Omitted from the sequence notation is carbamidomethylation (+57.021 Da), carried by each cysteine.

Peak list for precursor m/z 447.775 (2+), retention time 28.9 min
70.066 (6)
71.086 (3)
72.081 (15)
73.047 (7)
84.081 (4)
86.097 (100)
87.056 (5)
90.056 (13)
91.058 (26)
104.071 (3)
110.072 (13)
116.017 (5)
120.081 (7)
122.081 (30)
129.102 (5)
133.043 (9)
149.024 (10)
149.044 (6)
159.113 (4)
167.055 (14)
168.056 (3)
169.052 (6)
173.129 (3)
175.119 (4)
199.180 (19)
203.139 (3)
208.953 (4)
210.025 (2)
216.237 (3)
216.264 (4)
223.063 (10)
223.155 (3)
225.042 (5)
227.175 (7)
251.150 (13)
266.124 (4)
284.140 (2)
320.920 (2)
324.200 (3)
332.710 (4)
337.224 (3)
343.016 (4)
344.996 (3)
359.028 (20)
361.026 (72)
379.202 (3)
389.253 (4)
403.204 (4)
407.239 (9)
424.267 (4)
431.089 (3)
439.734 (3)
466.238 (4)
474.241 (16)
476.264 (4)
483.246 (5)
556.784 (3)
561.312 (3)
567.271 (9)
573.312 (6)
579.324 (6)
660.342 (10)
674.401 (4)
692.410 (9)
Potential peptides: no peptide assigned
Precursor neutral mass: 893.535 Da

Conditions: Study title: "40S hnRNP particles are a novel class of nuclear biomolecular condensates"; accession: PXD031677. In terms of species, the sample is from Homo sapiens. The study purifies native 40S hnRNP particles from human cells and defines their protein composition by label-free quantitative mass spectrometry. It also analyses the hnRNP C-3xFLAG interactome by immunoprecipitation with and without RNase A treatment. Digestion: trypsin.